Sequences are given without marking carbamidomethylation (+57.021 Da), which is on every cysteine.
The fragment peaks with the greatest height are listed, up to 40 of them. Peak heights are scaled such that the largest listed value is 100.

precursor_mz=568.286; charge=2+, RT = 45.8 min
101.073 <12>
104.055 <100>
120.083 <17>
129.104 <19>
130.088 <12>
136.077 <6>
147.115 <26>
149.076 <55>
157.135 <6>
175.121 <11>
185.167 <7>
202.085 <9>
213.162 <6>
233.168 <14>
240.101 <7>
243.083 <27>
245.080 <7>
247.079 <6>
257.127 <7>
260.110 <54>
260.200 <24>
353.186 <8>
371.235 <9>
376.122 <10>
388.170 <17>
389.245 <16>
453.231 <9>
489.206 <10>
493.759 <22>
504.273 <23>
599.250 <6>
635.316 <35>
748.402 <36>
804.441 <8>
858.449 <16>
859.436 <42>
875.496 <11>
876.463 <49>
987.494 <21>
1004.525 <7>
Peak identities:
ion	m/z
imm M	104.055
b2	260.110
y7	876.463
y7-17	859.436
y6	748.402
y5	635.316
b2-17	243.083
y1	147.115
y2	260.200
y4	504.273
y8-18(2+)	493.759
y8-17	987.494
y1-18	129.104
b3	388.170
y3	389.245
y7-18	858.449
y1-17	130.088
imm Q	101.073
int MDE	376.122
int LMDE	489.206
y3-18	371.235
int DE	245.080
y8	1004.525
int QQ	257.127
int MD	247.079
Possible sequences:
#1 MQQLMDELK, 0.99
Formula: C47H82N12O16S2
Bond coverage: 8 of 8
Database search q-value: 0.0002
Neutral mass: 1134.557 Da
Order taken from the database: none

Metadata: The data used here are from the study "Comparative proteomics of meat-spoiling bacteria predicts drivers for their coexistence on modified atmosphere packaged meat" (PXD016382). Conditions of this sample: material: bacterial cells; medium: meat simulation medium; time: exponential growth phase. The digest was prepared with trypsin. Mass spectrometer: Q Exactive HF-X. Fragmentation method: HCD.